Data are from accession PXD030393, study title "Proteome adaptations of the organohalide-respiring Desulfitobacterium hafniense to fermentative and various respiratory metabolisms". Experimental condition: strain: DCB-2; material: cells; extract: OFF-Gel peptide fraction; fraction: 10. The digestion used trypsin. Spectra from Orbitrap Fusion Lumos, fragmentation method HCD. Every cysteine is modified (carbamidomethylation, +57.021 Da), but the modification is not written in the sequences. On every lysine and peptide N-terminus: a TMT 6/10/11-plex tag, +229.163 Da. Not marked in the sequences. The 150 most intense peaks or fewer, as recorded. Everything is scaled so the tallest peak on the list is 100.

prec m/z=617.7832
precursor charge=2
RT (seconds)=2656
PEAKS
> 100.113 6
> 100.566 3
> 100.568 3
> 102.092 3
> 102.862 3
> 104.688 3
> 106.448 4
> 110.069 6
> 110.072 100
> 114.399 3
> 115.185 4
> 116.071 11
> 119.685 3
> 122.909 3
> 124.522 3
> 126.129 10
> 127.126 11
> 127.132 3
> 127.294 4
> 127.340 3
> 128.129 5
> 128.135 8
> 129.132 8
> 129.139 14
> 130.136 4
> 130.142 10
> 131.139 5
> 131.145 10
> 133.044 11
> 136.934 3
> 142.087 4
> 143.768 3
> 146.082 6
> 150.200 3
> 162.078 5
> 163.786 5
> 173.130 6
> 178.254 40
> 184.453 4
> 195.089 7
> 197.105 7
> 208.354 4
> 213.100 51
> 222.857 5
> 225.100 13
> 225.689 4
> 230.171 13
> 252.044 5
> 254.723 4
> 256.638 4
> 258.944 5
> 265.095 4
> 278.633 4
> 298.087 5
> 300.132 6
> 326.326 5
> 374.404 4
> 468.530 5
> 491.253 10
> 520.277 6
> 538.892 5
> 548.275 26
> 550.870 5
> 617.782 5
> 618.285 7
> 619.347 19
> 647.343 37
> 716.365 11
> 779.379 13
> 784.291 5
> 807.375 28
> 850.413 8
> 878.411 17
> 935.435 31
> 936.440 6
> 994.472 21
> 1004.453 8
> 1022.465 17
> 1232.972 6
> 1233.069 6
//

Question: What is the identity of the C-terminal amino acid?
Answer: G, glycine.

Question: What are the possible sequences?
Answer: TCGVCAGSHG (firm, 99%)

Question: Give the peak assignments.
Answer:
ion	m/z
immonium H	110.072
reporter	126.129
reporter	127.126
reporter	127.132
reporter	128.129
reporter	128.135
reporter	129.132
reporter	129.139
reporter	130.136
reporter	130.142
reporter	131.139
reporter	131.145
immonium C(cam)	133.044
y2-H2O	195.089
int. SH-CO	197.105
y2	213.100
int. SH	225.100
intact tag	230.171
y3	300.132
b2	491.253
a3	520.277
b3	548.275
precursor++	617.782
precursor++ isotope	618.285
a4	619.347
b4	647.343
a5	779.379
b5	807.375
a6	850.413
b6	878.411
b7	935.435
b7 isotope	936.440
a8	994.472
b8-H2O	1004.453
b8	1022.465

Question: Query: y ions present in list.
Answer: y2 and y3.

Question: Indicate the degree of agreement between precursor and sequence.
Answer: Referenced to the computed m/z of 617.7789, the error is +6.9 ppm.

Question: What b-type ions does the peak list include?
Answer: b2, b3, b4, b5, b6, b7 and b8.

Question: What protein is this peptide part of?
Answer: Hydrogen:quinone oxidoreductase (Dhaf_2742, B8FWF6), residues 59 to 68.